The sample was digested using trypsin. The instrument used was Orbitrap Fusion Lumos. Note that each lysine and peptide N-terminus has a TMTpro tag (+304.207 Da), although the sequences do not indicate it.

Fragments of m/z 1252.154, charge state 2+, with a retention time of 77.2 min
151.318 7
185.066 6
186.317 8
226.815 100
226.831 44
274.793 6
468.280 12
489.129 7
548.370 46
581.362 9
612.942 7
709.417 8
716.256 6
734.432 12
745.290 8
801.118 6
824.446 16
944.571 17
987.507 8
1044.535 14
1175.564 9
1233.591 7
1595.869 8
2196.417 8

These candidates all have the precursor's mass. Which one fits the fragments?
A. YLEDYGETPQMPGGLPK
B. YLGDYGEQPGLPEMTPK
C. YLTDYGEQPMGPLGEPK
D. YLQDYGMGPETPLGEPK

The answer is D, YLQDYGMGPETPLGEPK. b and y ion matches: 3 for A, 3 for B, 5 for C and 10 for D.

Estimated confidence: 99%
Annotated peaks: b1 468.28, y2 548.37, b2 581.36, b3 709.42, y4 734.43, b4 824.45, y6 944.57, b5 987.51, b6 1044.54, b7 1175.56